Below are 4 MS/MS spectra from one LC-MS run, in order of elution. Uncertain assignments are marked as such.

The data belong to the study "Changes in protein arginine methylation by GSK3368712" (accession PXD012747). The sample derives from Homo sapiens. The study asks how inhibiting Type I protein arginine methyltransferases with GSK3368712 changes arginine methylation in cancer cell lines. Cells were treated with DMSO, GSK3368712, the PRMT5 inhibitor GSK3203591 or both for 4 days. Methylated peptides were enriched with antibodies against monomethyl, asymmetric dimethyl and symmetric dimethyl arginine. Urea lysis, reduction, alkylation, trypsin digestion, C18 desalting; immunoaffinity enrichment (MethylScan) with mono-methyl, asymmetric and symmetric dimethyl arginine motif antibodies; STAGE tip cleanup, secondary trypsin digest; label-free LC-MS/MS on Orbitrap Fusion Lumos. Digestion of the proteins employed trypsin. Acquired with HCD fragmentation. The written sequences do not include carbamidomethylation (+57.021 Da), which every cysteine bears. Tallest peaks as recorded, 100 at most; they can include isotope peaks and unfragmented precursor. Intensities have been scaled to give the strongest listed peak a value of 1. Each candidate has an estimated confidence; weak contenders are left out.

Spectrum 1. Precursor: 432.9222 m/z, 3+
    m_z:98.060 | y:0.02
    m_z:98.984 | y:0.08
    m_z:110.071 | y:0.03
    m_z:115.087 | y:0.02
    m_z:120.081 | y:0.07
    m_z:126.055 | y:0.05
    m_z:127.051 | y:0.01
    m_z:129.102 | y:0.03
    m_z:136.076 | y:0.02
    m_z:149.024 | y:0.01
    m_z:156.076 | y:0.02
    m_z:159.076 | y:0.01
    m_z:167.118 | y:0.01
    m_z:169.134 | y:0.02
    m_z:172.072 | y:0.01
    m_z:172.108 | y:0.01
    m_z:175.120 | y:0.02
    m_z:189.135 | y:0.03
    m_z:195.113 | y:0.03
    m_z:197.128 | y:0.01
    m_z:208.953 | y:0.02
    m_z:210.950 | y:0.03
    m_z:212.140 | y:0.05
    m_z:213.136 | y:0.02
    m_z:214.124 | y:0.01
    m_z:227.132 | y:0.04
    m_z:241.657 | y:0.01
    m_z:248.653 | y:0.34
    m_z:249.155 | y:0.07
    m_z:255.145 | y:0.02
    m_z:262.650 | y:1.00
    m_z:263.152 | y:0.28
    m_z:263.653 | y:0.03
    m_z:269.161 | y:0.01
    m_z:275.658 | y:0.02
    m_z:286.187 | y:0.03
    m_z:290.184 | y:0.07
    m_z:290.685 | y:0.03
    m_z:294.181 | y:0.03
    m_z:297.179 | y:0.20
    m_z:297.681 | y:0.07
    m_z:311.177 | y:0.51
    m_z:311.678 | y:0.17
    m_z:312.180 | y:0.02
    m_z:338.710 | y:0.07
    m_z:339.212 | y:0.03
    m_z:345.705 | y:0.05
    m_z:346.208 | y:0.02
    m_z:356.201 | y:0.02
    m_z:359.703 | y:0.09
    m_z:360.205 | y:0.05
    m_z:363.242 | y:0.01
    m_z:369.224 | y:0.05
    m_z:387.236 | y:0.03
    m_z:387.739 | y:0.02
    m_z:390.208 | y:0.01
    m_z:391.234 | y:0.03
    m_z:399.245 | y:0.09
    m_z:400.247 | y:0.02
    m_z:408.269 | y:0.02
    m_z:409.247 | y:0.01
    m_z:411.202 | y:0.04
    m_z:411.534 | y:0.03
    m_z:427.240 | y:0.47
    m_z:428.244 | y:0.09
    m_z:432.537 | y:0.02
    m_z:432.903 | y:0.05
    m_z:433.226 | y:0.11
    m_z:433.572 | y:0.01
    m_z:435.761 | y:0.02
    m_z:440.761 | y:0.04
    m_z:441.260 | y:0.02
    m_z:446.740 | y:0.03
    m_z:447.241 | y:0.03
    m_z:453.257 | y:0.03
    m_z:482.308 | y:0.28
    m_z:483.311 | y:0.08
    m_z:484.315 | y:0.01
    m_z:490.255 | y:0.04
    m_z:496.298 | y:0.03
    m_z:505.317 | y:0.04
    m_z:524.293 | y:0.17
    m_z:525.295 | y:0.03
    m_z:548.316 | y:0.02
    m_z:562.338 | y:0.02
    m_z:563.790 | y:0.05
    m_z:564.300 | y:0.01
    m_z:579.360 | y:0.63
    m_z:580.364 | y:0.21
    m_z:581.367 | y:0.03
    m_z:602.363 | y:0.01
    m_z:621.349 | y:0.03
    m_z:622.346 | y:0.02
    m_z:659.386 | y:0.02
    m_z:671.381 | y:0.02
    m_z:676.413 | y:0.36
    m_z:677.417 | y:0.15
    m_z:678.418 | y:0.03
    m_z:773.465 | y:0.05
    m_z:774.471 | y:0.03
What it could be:
1. GR(me)GAAPPPPPVPR(me) (prob. 0.85)
Chemical formula: C59H97N19O14 | Theoretical neutral mass: 1295.7462 Da | Cleavages seen: 8 of 12 | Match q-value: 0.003 | Residues the ladder does not order: G1-A4, P10-V11
Ions assigned: 189.135 = y1 +R(me), 286.187 = y2 +P, 482.308 = y4 +PV, 241.657 = y4++, 579.360 = y5 +P, 290.184 = y5++, 676.413 = y6 +P, 338.710 = y6++, 773.465 = y7 +P, 387.236 = y7++, 435.761 = y8++ +P, 356.201 = b4, 427.240 = b5 +A, 214.124 = b5++, 524.293 = b6 +P, 262.650 = b6++, 621.349 = b7 +P, 311.177 = b7++, 359.703 = b8++ +P, 172.108 = y1-NH3, 269.161 = y2-NH3, 562.338 = y5-NH3, 659.386 = y6-NH3, 399.245 = a5, 496.298 = a6, 167.118 = int. PP-CO, 169.134 = int. PV-CO, 195.113 = int. PP, 197.128 = int. PV, 294.181 = int. PPV, 391.234 = int. PPPV, 263.152 = b6++ isotope, 263.653 = b6++ 2nd isotope, 290.685 = y5++ isotope, 311.678 = b7++ isotope, 312.180 = b7++ 2nd isotope, 339.212 = y6++ isotope, 360.205 = b8++ isotope, 387.739 = y7++ isotope, 400.247 = a5 isotope, 428.244 = b5 isotope, 483.311 = y4 isotope, 484.315 = y4 2nd isotope, 525.295 = b6 isotope, 580.364 = y5 isotope, 581.367 = y5 2nd isotope, 677.417 = y6 isotope, 678.418 = y6 2nd isotope, 774.471 = y7 isotope

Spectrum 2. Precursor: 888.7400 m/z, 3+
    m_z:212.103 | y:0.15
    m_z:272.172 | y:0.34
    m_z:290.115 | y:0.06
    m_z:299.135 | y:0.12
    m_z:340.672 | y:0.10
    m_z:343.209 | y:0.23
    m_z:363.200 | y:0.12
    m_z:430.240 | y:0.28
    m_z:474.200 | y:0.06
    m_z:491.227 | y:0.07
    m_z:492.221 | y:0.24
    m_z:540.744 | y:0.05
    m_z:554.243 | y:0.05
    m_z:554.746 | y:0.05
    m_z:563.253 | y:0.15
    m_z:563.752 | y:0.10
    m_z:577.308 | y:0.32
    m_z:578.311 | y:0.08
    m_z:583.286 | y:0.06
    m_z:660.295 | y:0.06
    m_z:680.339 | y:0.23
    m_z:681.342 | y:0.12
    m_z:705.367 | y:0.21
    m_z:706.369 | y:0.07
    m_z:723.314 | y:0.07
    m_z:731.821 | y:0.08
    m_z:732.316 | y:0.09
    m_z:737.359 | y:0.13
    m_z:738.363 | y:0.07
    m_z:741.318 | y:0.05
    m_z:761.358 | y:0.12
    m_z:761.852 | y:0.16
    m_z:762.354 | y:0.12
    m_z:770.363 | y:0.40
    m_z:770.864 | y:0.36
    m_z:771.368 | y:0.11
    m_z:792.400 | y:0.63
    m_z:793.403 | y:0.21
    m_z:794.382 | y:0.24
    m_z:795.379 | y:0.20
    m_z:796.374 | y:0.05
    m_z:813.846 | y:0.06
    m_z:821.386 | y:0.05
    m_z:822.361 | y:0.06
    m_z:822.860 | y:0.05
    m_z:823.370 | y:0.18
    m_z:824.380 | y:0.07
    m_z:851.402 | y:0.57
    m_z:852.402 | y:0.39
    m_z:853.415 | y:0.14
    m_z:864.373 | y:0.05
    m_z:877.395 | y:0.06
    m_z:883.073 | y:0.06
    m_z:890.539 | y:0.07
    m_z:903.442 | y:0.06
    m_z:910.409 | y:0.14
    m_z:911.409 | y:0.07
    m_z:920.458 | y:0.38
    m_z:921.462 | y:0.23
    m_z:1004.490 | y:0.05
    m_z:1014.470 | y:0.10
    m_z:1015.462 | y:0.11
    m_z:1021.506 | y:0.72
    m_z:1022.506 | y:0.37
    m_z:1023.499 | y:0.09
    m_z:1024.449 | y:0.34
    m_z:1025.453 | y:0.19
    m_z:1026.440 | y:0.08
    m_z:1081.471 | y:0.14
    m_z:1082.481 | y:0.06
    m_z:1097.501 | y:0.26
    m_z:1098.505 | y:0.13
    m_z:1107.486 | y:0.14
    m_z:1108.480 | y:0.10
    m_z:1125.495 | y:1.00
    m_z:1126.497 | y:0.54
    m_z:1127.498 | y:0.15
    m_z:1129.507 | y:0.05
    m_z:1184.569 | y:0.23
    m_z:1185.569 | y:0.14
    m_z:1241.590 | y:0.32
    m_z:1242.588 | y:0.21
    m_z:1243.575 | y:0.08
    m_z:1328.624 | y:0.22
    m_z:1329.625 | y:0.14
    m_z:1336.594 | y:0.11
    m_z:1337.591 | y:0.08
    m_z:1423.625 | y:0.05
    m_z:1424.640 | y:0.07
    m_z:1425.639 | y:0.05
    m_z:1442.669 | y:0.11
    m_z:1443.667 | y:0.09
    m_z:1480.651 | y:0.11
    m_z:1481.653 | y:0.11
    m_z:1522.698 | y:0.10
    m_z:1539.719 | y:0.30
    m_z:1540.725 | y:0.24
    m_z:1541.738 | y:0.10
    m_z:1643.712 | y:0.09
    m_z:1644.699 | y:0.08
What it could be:
1. DGYRPSFSNTPNSGYTQSQFSAPR (prob. 0.99)
Chemical formula: C115H166N34O40 | Theoretical neutral mass: 2663.2001 Da | Cleavages seen: 17 of 23 | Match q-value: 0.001 | Specificity: one end was not made by the enzyme | Residues the ladder does not order: D1-R4, P5-F7, P23-R24
Ions assigned: 272.172 = y2 +PR, 343.209 = y3 +A, 430.240 = y4 +S, 577.308 = y5 +F, 705.367 = y6 +Q, 792.400 = y7 +S, 920.458 = y8 +Q, 1021.506 = y9 +T, 1184.569 = y10 +Y, 1241.590 = y11 +G, 1328.624 = y12 +S, 1442.669 = y13 +N, 1539.719 = y14 +P, 770.363 = y14++, 492.221 = b4, 823.370 = b7 +PSF, 910.409 = b8 +S, 1024.449 = b9 +N, 1125.495 = b10 +T, 563.253 = b10++, 1336.594 = b12 +PN, 1423.625 = b13 +S, 1480.651 = b14 +G, 1643.712 = b15 +Y, 822.361 = b15++, 1522.698 = y14-NH3, 761.358 = y14-H2O++, 761.852 = y14-NH3++, 1107.486 = b10-H2O, 554.243 = b10-H2O++, 731.821 = b14-H2O++, 732.316 = b14-NH3++, 813.846 = b15-NH3++, 864.373 = b16-NH3++, 795.379 = a7, 1097.501 = a10, 883.073 = parent-NH3+++, 212.103 = int. PN, 299.135 = int. PNS, 491.227 = int. QSQF, 554.746 = b10-H2O++ isotope, 563.752 = b10++ isotope, 578.311 = y5 isotope, 706.369 = y6 isotope, 762.354 = y14-NH3++ isotope, 770.864 = y14++ isotope, 771.368 = y14++ 2nd isotope, 793.403 = y7 isotope, 822.860 = b15++ isotope, 824.380 = b7 isotope, 911.409 = b8 isotope, 921.462 = y8 isotope, 1022.506 = y9 isotope, 1025.453 = b9 isotope, 1098.505 = a10 isotope, 1108.480 = b10-H2O isotope, 1126.497 = b10 isotope, 1127.498 = b10 2nd isotope, 1185.569 = y10 isotope, 1242.588 = y11 isotope, 1329.625 = y12 isotope, 1337.591 = b12 isotope, 1424.640 = b13 isotope, 1425.639 = b13 2nd isotope, 1443.667 = y13 isotope, 1481.653 = b14 isotope, 1540.725 = y14 isotope, 1541.738 = y14 2nd isotope

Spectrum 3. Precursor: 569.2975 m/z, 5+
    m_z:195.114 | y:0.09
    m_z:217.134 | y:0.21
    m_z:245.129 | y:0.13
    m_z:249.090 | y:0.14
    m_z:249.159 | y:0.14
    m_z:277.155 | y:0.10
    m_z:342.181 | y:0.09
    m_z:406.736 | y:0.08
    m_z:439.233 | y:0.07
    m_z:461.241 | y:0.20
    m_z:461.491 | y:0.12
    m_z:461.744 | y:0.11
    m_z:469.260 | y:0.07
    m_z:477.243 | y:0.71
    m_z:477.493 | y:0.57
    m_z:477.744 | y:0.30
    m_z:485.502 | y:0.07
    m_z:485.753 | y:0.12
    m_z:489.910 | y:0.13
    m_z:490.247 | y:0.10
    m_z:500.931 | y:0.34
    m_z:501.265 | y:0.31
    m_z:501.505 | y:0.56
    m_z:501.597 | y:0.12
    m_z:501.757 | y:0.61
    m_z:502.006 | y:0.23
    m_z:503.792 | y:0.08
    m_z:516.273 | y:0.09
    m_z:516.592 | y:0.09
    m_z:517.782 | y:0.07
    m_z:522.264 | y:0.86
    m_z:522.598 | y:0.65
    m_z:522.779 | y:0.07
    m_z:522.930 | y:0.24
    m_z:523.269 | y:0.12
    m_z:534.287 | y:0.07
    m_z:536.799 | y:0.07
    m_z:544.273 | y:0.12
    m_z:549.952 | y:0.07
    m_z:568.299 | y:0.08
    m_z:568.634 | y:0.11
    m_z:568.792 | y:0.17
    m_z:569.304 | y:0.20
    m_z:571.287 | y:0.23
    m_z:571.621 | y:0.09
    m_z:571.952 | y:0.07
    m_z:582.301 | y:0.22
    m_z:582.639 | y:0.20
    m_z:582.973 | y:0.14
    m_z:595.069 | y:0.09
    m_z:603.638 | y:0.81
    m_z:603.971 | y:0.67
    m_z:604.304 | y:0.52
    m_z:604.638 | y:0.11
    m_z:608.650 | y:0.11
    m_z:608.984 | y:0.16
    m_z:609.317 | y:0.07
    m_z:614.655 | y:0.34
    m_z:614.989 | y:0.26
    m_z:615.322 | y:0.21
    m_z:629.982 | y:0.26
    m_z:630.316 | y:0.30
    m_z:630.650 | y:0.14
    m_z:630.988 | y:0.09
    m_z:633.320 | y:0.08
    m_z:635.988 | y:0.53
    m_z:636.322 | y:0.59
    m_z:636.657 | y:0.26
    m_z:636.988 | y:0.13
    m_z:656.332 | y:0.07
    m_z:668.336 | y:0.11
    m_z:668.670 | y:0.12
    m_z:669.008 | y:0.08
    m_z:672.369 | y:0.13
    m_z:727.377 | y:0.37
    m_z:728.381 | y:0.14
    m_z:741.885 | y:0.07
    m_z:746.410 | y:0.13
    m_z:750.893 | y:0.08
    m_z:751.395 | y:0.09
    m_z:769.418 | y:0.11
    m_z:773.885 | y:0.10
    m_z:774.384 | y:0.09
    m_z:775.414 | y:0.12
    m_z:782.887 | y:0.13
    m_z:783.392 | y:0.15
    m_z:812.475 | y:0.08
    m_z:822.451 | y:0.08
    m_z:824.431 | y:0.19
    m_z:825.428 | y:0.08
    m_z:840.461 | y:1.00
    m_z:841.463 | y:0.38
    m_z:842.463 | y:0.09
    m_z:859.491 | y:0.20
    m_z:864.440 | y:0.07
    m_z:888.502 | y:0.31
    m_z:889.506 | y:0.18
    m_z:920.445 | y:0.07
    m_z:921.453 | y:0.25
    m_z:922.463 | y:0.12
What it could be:
1. APKPEGFLPPPFPPPGGDR(me2)GRGGPGGM(ox)R (prob. 0.15)
2. APKPEGFLPPPFPPPGGDRGR(me2)GGPGGM(ox)R (prob. 0.15)
Ions assigned (top candidate): 522.779 = y10++, 489.910 = y15+++, 782.887 = y16++ +P, 522.264 = y16+++, 571.287 = y17+++ +F, 603.638 = y18+++ +P, 635.988 = y19+++ +P, 668.336 = y20+++ +P, 727.377 = b7, 840.461 = b8 +L, 469.260 = b9++ +P, 517.782 = b10++ +P, 750.893 = y16-CH4SO++, 773.885 = y16-H2O++, 822.451 = b8-H2O, 342.181 = int. PPF, 439.233 = int. PPPF, 544.273 = int. PEGFL, 490.247 = y15+++ isotope, 522.598 = y16+++ isotope, 522.930 = y16+++ 2nd isotope, 523.269 = y16+++ 3rd isotope, 571.621 = y17+++ isotope, 571.952 = y17+++ 2nd isotope, 603.971 = y18+++ isotope, 604.304 = y18+++ 2nd isotope, 604.638 = y18+++ 3rd isotope, 636.322 = y19+++ isotope, 636.657 = y19+++ 2nd isotope, 636.988 = y19+++ 3rd isotope, 668.670 = y20+++ isotope, 669.008 = y20+++ 2nd isotope, 728.381 = b7 isotope, 751.395 = y16-CH4SO++ isotope, 774.384 = y16-H2O++ isotope, 783.392 = y16++ isotope, 841.463 = b8 isotope, 842.463 = b8 2nd isotope

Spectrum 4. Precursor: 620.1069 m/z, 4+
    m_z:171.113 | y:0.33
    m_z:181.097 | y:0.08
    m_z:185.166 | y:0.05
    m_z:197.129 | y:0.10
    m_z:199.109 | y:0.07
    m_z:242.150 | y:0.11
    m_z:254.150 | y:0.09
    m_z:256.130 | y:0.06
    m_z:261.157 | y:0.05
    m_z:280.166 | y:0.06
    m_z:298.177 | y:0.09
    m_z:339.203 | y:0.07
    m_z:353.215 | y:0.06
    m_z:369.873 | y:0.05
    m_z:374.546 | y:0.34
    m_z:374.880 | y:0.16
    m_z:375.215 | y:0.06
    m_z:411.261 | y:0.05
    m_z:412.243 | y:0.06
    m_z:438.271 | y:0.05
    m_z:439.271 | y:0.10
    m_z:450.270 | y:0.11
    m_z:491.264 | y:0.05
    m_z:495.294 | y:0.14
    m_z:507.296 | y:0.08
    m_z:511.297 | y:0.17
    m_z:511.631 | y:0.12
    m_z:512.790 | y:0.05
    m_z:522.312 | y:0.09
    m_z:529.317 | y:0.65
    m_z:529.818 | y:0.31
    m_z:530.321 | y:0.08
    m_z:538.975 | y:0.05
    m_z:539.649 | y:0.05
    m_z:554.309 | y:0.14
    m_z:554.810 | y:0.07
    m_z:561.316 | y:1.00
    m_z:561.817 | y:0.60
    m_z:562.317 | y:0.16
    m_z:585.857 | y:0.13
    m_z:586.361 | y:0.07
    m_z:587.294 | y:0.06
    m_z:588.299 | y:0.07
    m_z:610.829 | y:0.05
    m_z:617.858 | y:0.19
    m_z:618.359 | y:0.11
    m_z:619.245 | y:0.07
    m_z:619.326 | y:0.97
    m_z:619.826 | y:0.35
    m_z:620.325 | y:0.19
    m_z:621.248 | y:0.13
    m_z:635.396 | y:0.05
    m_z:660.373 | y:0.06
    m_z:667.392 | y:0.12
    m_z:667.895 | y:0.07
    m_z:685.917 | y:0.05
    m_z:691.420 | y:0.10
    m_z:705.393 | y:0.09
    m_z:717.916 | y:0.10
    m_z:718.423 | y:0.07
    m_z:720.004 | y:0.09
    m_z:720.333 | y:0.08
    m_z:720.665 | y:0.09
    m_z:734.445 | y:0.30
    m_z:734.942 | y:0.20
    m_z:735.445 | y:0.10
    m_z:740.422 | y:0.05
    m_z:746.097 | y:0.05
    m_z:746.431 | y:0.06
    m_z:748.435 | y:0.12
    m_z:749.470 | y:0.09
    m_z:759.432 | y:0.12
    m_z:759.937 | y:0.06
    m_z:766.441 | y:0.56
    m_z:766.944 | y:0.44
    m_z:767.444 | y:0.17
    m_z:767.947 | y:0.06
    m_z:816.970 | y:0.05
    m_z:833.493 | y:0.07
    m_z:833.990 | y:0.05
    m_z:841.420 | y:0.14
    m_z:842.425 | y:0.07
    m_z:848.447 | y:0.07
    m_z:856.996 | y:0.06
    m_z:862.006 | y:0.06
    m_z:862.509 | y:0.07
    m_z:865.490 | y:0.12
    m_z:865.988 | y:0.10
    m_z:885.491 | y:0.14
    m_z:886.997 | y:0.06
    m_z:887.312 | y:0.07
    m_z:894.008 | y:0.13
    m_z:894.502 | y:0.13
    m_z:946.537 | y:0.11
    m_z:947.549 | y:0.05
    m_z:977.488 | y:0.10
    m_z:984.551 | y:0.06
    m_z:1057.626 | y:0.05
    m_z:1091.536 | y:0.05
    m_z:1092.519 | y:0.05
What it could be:
1. VAAPVGPVGPTPTVLPM(ox)GAPVPR(me2)PR (prob. 0.75)
2. VAAPVGPVGPTPTVLPM(ox)GAPVPRPR(me2) (prob. 0.05)
Ions assigned (top candidate): 439.271 = y8++, 512.790 = y9++ +M(ox), 561.316 = y10++ +P, 374.546 = y10+++, 617.858 = y11++ +L, 412.243 = y11+++, 667.392 = y12++ +V, 717.916 = y13++ +T, 766.441 = y14++ +P, 511.297 = y14+++, 816.970 = y15++ +T, 865.490 = y16++ +P, 894.008 = y17++ +G, 746.097 = y22+++, 171.113 = b2 +VA, 242.150 = b3 +A, 339.203 = b4 +P, 438.271 = b5 +V, 495.294 = b6 +G, 691.420 = b8 +PV, 748.435 = b9 +G, 946.537 = b11 +PT, 635.396 = y5-NH3, 1057.626 = y10-CH4SO, 529.317 = y10-CH4SO++, 585.857 = y11-CH4SO++, 685.917 = y13-CH4SO++, 734.445 = y14-CH4SO++, 833.493 = y16-CH4SO++, 862.006 = y17-CH4SO++, 885.491 = y17-NH3++, 181.097 = int. PT-H2O, 197.129 = int. PV, 199.109 = int. PT, 254.150 = int. PVG, 256.130 = int. GPT, 280.166 = int. PTV-H2O, 298.177 = int. PTV, 411.261 = int. PTVL, 450.270 = int. PVGPV, 507.296 = int. PVGPVG, 374.880 = y10+++ isotope, 375.215 = y10+++ 2nd isotope, 511.631 = y14+++ isotope, 529.818 = y10-CH4SO++ isotope, 530.321 = y10-CH4SO++ 2nd isotope, 561.817 = y10++ isotope, 562.317 = y10++ 2nd isotope, 586.361 = y11-CH4SO++ isotope, 618.359 = y11++ isotope, 667.895 = y12++ isotope, 718.423 = y13++ isotope, 734.942 = y14-CH4SO++ isotope, 735.445 = y14-CH4SO++ 2nd isotope, 746.431 = y22+++ isotope, 766.944 = y14++ isotope, 767.444 = y14++ 2nd isotope, 767.947 = y14++ 3rd isotope, 833.990 = y16-CH4SO++ isotope, 862.509 = y17-CH4SO++ isotope, 865.988 = y16++ isotope, 894.502 = y17++ isotope, 947.549 = b11 isotope